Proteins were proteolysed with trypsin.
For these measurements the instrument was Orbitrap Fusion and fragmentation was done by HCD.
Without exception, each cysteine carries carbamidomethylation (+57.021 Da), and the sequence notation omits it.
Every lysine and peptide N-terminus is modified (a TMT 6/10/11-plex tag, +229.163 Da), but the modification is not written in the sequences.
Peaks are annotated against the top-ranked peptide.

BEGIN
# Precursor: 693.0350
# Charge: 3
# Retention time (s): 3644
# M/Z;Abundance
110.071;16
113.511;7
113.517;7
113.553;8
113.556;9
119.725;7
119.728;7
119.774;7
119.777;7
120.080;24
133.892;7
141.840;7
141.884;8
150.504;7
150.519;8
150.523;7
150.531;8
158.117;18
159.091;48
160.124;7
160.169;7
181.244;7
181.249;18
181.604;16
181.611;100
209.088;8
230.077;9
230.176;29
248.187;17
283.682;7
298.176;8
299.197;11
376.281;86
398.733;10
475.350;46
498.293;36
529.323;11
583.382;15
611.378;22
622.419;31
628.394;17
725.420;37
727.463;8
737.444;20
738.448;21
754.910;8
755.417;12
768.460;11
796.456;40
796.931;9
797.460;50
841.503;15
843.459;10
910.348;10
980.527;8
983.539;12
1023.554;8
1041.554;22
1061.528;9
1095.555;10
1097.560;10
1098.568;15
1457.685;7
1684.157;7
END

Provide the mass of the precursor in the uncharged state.
In daltons, 2076.083, from (m/z − 1.00728) × 3.

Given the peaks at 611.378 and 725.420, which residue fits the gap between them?
The two peaks differ by 114.042; this matches asparagine (N), residue mass 114.043.

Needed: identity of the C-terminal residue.
Lysine, i.e. K.

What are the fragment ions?
y1 (376.281), y2 (475.350), y3 (622.419), y4 (737.444), y6 (980.527), y7 (1095.555), b3 (498.293), b4 (611.378), b5 (725.420), b6 (796.456), b8 (1097.560), a4 (583.382), a6 (768.460), imm(F) (120.080), imm(W) (159.091)

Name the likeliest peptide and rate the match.
PGNINAWDNEDFVK, probability 99%

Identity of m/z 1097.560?
The signal at m/z 1097.560 corresponds to b8, namely the first 8 residues (PGNINAWD), charge 1+.

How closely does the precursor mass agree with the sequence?
Using the theoretical m/z of 693.0300, one obtains an error of +7.2 ppm.